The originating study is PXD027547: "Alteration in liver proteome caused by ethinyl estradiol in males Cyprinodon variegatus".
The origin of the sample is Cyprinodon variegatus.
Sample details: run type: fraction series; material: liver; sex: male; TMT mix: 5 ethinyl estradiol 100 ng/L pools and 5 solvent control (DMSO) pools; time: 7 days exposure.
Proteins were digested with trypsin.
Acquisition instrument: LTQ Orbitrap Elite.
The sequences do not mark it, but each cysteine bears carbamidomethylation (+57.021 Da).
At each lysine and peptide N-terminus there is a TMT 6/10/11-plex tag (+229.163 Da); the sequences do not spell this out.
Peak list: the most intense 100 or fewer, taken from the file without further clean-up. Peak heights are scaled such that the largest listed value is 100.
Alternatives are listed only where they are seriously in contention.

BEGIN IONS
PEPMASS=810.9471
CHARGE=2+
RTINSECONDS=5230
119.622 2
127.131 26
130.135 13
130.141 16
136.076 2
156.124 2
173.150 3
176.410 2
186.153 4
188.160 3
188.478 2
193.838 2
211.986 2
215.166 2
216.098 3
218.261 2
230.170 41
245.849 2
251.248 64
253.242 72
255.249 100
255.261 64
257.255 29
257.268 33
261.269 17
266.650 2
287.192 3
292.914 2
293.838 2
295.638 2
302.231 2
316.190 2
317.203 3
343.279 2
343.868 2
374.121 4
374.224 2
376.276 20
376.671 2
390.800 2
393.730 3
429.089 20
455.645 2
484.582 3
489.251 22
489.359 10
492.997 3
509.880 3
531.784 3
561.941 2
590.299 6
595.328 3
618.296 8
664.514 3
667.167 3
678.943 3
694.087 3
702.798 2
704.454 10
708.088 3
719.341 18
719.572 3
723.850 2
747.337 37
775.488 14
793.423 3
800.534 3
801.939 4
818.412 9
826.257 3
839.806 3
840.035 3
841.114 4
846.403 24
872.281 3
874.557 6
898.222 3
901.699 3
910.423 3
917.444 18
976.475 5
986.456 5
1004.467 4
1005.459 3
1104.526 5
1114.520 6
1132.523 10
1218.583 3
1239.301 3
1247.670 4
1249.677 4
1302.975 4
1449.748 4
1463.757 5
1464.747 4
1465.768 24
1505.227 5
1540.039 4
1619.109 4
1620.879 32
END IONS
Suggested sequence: GSDEEVASQLK
Confidence: near certain, 99%
Chemical formula: C63[13C]8H119N15[15N]2O25
Monoisotopic mass: 1619.8772 Da
Error: +1.5 ppm
Matched intensity: 38%
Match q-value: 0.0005
Protein match: Na(+)/H(+) exchange regulatory cofactor NHE-RF (A0A3Q2GJW4)
Location: 269-279
Organism: Cyprinodon variegatus
Order not shown by the fragments: none
Assignments: y(1) 376.276, y(2) 489.359, y(4) 704.454, y(5) 775.488, y(6) 874.557, y(9) 1247.670, b(1) 287.192, b(2) 374.224, b(3) 489.251, b(4) 618.296, b(5) 747.337, b(6) 846.403, b(7) 917.444, b(8) 1004.467, b(9) 1132.523, b(8)-H2O 986.456, b(9)-H2O 1114.520, a(4) 590.299, a(5) 719.341, a(6) 818.412, a(8) 976.475, p-H2O²⁺ 801.939, p 1620.879, internal DEE 374.121, tag ion 230.170, tag reporter 127.131, tag reporter 130.135, tag reporter 130.141